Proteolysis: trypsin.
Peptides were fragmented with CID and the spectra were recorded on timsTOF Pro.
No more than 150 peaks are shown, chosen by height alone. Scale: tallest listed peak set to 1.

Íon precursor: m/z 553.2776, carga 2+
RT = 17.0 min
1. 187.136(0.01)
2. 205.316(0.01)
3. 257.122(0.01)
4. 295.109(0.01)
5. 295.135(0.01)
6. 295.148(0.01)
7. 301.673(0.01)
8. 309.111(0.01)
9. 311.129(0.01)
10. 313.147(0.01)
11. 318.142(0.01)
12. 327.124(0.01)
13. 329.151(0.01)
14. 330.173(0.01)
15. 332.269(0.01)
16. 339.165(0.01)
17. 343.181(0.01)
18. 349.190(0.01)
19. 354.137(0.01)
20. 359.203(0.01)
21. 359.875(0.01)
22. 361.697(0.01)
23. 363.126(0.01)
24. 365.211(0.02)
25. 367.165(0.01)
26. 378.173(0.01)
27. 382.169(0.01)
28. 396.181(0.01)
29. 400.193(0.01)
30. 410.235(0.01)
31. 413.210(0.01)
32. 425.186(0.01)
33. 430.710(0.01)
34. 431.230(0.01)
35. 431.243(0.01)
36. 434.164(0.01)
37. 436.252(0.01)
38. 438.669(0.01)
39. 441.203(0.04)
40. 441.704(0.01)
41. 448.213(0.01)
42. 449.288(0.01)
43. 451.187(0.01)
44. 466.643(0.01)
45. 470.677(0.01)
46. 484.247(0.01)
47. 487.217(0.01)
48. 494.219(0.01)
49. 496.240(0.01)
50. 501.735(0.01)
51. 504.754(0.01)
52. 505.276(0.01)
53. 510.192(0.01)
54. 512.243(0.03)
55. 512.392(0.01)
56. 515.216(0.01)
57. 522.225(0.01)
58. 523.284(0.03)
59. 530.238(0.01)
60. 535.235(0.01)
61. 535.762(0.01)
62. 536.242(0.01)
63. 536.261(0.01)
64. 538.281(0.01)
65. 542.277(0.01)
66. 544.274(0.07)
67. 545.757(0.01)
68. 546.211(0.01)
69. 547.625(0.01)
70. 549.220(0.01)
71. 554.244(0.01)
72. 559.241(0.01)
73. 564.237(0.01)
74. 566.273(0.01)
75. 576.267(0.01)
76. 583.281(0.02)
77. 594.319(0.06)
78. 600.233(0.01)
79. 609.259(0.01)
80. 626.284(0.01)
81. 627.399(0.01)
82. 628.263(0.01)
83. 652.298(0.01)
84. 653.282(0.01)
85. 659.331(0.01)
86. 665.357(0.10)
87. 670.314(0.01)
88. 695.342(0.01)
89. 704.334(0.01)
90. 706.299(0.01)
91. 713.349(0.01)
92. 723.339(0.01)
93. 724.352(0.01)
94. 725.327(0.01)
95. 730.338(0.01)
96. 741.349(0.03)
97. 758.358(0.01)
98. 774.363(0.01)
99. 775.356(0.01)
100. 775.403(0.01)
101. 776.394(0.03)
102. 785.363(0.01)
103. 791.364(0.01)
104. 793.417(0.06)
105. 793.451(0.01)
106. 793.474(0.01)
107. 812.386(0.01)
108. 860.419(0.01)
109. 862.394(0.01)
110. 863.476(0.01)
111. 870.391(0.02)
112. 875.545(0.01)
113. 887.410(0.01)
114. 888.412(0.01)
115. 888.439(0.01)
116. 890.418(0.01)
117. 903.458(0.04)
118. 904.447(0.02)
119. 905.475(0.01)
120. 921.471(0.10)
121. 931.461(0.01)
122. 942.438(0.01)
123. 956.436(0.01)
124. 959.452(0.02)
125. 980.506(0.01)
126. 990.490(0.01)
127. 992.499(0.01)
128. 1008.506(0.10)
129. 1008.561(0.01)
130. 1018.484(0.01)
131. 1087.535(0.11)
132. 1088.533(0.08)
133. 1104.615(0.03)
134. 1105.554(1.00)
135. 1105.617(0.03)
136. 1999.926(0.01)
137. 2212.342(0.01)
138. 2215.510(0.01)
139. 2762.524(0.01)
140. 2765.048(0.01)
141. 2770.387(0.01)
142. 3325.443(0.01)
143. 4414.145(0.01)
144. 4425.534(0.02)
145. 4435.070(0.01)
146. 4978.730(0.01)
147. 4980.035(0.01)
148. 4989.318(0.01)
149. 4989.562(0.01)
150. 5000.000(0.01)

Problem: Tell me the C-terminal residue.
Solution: Lysine, K.

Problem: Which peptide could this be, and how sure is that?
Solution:
- PSQQAASAFAK: 0.90

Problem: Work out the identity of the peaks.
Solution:
mz,ion
365.211,y3
436.252,y4
523.284,y5
594.319,y6
665.357,y7
793.417,y8
921.471,y9
1008.506,y10
504.754,y10^2+
313.147,b3
441.203,b4
512.243,b5
583.281,b6
670.314,b7
741.349,b8
888.412,b9
959.452,b10
505.276,y5-H2O
775.403,y8-H2O
776.394,y8-NH3
903.458,y9-H2O
904.447,y9-NH3
990.490,y10-H2O
496.240,y10-NH3^2+
295.135,b3-H2O
652.298,b7-H2O
653.282,b7-NH3
723.339,b8-H2O
870.391,b9-H2O
942.438,b10-NH3
413.210,a4
484.247,a5
713.349,a8
860.419,a9
931.461,a10
544.274,p-H2O^2+
1105.554,p